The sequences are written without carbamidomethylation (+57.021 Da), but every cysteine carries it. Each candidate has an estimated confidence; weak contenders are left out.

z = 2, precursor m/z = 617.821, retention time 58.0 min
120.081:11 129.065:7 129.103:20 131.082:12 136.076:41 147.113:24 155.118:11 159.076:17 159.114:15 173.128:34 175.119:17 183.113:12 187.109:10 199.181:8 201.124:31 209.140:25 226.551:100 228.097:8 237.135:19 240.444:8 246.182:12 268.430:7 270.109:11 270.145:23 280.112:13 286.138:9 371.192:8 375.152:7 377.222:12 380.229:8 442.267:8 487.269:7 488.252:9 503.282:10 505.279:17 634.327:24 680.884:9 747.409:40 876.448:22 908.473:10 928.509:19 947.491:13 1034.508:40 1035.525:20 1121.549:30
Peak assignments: 147.113 y1 +K, 246.182 y2 +V, 377.222 y3 +M, 505.279 y4 +Q, 634.327 y5 +E, 747.409 y6 +I, 876.448 y7 +E, 947.491 y8 +A, 1034.508 y9 +S, 1121.549 y10 +S, 201.124 b2 +LS, 129.103 y1-H2O, 487.269 y4-H2O, 488.252 y4-NH3, 183.113 b2-H2O, 270.145 b3-H2O, 173.128 a2, 131.082 internal-SA-CO, 159.076 internal-SA, 371.192 internal-IEQ, 375.152 internal-SSAE
ID: LSSAEIEQMVK
Chance of being right: 99%
Share of listed intensity explained: 50%
Bond coverage: 10 of 10
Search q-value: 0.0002
Observed mass: 1233.627 Da
Residues whose order the peaks leave open: none

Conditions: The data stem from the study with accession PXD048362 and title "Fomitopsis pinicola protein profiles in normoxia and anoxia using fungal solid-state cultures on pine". Derived from Fomitopsis pinicola. enzyme=trypsin. Data were collected on Orbitrap Exploris 480.